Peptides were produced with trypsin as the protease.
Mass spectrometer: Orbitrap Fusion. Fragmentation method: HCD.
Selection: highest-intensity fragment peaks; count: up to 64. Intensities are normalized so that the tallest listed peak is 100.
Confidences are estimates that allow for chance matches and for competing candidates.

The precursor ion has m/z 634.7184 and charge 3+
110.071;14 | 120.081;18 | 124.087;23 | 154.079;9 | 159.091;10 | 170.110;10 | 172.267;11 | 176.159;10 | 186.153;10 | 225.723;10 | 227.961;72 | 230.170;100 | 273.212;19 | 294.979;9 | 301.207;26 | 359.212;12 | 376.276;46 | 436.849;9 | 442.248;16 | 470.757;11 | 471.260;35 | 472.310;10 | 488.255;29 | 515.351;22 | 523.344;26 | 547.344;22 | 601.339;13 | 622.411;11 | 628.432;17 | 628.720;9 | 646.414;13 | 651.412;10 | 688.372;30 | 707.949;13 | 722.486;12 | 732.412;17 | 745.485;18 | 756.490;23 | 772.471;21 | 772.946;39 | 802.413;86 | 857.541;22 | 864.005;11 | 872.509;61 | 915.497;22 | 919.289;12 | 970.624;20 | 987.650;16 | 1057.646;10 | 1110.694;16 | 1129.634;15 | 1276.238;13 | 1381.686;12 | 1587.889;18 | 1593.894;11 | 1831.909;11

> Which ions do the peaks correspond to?
- y1, 376.28
- y6, 987.65
- y9(2+), 651.41
- y10(2+), 707.95
- y11(2+), 772.47
- b1, 359.21
- b2, 488.26
- b3, 601.34
- b4, 688.37
- b5, 802.41
- b6, 915.50
- b8, 1129.63
- y2-NH3, 515.35
- y3-NH3, 628.43
- y4-NH3, 756.49
- y5-NH3, 857.54
- y6-NH3, 970.62
- precursor-H2O(3+), 628.72
- tag ion, 230.17

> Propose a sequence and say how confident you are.
[TMT6plex]-EELSNILTQLRK[TMT6plex] (near certain)

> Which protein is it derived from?
Large ribosomal subunit protein eL36 (RpL36, P49630), residues 98 to 109.

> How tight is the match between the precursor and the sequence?
The theoretical m/z is 634.7190, which gives an error of -0.9 ppm.